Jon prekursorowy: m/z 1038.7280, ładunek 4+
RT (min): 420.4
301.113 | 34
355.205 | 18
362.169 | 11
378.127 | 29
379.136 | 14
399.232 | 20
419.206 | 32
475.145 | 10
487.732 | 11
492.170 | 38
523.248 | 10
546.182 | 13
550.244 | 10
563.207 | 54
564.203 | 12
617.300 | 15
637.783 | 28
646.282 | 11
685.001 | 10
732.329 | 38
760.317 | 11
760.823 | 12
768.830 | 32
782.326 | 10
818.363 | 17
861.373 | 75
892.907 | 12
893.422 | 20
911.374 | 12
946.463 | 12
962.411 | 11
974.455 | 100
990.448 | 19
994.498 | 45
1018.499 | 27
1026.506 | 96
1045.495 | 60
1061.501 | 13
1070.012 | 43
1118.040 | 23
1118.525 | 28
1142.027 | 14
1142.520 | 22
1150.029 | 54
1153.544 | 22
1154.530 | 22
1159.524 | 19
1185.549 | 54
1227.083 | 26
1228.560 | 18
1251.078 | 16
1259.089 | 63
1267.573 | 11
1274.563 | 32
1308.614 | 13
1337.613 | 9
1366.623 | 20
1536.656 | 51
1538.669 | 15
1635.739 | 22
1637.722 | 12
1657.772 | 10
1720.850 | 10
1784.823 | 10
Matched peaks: {"y3+ +PM[+15.9949]R": 419.206, "y4+ +M": 550.244, "y6+ +TM": 782.326, "y7+ +E": 911.374, "y10+ +LKD": 1267.573, "y15+": 1784.823, "y15++": 892.907, "y18++ +PGL": 1026.506, "y19++ +S": 1070.012, "y20++ +C[+57.0215]": 1150.029, "y21++ +A": 1185.549, "y22++ +F": 1259.089, "y23++ +V": 1308.614, "b3+ +RLE": 399.232, "b5+ +SM": 617.300, "b6+ +D": 732.329, "b7+ +E": 861.373, "b8+ +I": 974.455, "b8++": 487.732, "b9+ +A": 1045.495, "b9++": 523.248, "b10+ +N": 1159.524, "b11+ +D": 1274.563, "b11++": 637.783, "b13+ +FD": 1536.656, "b13++": 768.830, "b14+ +V": 1635.739, "b14++": 818.363, "y3-CH4SO+": 355.205, "y18-CH4SO++": 994.498, "y19-NH3++": 1061.501, "y21-CH4SO++": 1153.544, "y22-CH4SO++": 1227.083, "y29-NH3++": 1637.722, "b10-NH3+": 1142.520, "b13-NH3++": 760.317, "a8+": 946.463, "internal AND": 301.113, "internal FDV": 362.169, "internal DFD": 378.127, "internal NDFD": 492.170, "b13-NH3++ 13C": 760.823}
Call: RLESMDEIANDFDVFAC[+57.0215]SPGLGAFELLKDETMMPM[+15.9949]R
Confidence in the match: fairly confident
Not ruled out: none found
Formula: C178H279N45O59S5
Mass error: +0.3 ppm
Intensity explained: 76%
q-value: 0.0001
Source protein: FAD dependent oxidoreductase domain-containing protein (TRIADDRAFT_64116, B3S2T6)
Residues: 193-228
Precursor neutral mass: 4150.883 Da
Order not fixed by the main ion series: R1-E3, S4-M5, F12-D13, P19-L21, G22-L26, L27-D29, T31-M32, P34-R36

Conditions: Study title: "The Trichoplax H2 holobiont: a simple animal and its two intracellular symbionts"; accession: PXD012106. Biological source: Trichoplax sp. H2. Sample conditions: material: whole animals. Proteolysis: trypsin. Mass spectrometer Q Exactive, fragmentation HCD.